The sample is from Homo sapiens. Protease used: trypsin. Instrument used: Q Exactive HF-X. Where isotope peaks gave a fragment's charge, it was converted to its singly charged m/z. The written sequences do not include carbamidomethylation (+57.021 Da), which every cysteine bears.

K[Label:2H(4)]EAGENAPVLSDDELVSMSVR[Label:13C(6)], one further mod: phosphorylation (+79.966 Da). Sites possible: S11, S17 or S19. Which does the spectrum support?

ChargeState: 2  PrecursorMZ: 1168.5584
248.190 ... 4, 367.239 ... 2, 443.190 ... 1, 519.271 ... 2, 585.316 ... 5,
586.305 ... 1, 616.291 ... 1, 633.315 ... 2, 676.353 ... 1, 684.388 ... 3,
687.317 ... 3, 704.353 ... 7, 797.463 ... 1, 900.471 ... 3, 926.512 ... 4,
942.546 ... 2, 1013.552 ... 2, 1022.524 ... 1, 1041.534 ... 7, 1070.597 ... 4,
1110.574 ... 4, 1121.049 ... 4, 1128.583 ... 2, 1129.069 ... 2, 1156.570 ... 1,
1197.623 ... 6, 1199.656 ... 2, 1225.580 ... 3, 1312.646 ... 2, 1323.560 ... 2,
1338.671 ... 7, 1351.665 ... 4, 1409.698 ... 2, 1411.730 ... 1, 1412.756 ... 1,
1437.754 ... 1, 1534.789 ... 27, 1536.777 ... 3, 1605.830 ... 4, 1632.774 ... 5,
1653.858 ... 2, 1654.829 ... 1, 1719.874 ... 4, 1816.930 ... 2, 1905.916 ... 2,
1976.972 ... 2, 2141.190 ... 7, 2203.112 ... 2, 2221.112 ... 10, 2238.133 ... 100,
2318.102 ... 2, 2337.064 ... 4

The fragment evidence, y5 at 585.316, y8 at 926.512 and y9 at 1041.534, agrees with S11 but not with S17. What is seen for y5 at 585.316, y8 at 926.512 and y9 at 1041.534 fits S11 and does not fit S19. The peptide is K[Label:2H(4)]EAGENAPVLS[Phospho]DDELVSMSVR[Label:13C(6)]; the site is S11.

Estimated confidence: 0.99
Peak annotations: y3 +SVR[Label:13C(6)] at 367.239, y5 +SM at 585.316, y6 +V at 684.388, y7 +L at 797.463, y8 +E at 926.512, y9 +D at 1041.534, y10 +D at 1156.570, y11 +S[Phospho] at 1323.560, y14 +PVL at 1632.774, b5 at 519.271, b6 +N at 633.315, b7 +A at 704.353, b9 +PV at 900.471, b10 +L at 1013.552, y11-H3PO4 at 1225.580, y12-H3PO4 at 1338.671, y13-H3PO4 at 1437.754, y14-H3PO4 at 1534.789, y15-H3PO4 at 1605.830, y16-H3PO4 at 1719.874, y18-H3PO4 at 1905.916, y19-H3PO4 at 1976.972, b6-NH3 at 616.291, b7-NH3 at 687.317, b12-H3PO4 at 1197.623, b13-H3PO4 at 1312.646, a7 at 676.353